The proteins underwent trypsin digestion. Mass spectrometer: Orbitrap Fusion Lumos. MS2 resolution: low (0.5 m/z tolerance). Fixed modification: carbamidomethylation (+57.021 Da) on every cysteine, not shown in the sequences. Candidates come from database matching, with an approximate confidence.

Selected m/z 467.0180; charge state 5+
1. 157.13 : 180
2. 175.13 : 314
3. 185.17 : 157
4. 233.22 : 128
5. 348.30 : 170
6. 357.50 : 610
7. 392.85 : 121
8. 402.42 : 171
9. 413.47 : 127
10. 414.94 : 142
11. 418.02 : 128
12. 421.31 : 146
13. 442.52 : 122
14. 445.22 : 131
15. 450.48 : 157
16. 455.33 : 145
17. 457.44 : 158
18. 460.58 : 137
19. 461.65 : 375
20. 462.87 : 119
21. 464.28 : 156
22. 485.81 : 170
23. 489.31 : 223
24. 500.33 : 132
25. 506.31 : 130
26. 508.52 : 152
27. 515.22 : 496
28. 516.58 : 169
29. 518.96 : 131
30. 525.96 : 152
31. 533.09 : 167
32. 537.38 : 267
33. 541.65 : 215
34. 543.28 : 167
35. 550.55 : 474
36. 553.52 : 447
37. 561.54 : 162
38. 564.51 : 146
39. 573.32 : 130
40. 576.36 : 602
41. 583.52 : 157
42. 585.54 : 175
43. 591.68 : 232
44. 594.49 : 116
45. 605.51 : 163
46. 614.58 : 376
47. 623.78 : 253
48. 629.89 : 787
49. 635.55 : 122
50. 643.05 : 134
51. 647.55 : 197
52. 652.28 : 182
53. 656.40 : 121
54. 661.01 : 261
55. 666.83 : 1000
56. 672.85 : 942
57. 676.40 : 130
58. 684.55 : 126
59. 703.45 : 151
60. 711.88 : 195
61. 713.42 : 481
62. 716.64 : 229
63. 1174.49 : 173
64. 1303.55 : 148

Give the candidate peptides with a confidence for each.
IAMENDDGRTEEEKHSSVQR (confidence 99%)

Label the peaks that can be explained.
a(2) or y(1)-H2O 157.13, y(1) 175.13, b(2) 185.17, y(6) 2+ 357.50, y(3) 402.42, y(7) 2+ 421.31, b(4) 445.22, y(8) 2+ 485.81, y(4) 489.31, y(13) 3+ 515.22, b(10)-H2O 2+ 543.28, y(9) 2+ 550.55, y(14) 3+ 553.52, y(5) 576.36, y(10) 2+ 614.58, y(16) 3+ 629.89, b(6)-H2O or y(11)-H2O 2+ 656.40, y(6) 713.42, y(18) 3+ 716.64

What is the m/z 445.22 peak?
m/z 445.22 corresponds to b(4), i.e. the first 4 residues (IAME), charge 1+.

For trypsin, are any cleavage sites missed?
The enzyme failed to cut after R9 and K14, giving a count of 2.

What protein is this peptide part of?
Ataxin-2-like protein (ATXN2L, A0A6J0TIW2), residues 307 to 326.